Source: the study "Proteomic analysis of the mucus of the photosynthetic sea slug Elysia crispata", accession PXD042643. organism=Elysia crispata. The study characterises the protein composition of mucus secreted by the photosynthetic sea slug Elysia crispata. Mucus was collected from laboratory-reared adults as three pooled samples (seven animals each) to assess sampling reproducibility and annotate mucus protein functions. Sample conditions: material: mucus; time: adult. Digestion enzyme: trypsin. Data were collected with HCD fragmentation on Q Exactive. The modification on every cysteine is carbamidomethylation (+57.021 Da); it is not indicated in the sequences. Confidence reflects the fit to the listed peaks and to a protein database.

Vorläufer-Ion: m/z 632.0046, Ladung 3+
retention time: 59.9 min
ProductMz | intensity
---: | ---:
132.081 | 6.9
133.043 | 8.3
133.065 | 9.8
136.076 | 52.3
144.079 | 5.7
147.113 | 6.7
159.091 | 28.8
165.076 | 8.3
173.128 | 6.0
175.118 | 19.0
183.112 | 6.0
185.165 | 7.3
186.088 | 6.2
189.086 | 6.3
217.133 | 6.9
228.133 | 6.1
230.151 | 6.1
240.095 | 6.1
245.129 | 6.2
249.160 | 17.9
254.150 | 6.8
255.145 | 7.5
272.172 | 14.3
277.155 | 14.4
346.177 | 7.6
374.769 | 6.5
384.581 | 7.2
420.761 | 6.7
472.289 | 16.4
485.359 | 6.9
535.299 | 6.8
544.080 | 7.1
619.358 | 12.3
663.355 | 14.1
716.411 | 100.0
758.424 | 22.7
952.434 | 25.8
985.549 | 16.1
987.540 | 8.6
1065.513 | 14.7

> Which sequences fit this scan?
LHNQGLCEIIPFTVPR (99%)

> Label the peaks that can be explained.
  175.118 y1
  272.172 y2
  472.289 y4
  619.358 y5
  716.411 y6
  663.355 b6
  952.434 b8
  1065.513 b9
  255.145 y2-NH3
  228.133 y4-NH3++
  186.088 internal-QG
  217.133 internal-PF-CO
  245.129 internal-PF
  346.177 internal-PFT
  133.043 immonium C(cam)

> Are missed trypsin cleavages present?
It has none.

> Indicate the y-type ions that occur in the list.
y1, y2, y4, y5 and y6.

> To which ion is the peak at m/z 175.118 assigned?
Ion y1 is the peak at m/z 175.118: the last residue (R), charge 1+.

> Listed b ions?
b6, b8 and b9.